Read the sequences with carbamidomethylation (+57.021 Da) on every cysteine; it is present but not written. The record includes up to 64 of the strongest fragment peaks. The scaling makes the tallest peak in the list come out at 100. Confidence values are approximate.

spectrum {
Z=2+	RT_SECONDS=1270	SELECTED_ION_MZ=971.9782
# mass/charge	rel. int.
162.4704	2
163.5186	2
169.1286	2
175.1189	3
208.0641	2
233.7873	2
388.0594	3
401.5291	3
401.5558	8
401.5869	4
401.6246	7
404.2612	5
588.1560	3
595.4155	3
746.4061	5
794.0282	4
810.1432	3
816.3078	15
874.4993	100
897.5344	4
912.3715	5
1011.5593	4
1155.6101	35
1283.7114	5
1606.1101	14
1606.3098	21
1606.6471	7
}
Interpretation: ESQDEAKGSDEIHITKR
Confidence: highly likely
Mods: none
Elemental formula: C79H131N25O32
Calculated mass: 1941.9392 Da
Mass error: +1.4 ppm
Explained intensity: 19%
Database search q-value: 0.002
Taxon: Schistosoma mansoni
Assigned peaks: 175.12 is y1, 404.26 is y3, 1011.56 is y8, 1155.61 is y10, 1283.71 is y11

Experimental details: Sample source (organism): Schistosoma mansoni. Sample conditions: material: esophageal fragment; time: adult, 45 days after mouse infection. The digesting enzyme was trypsin.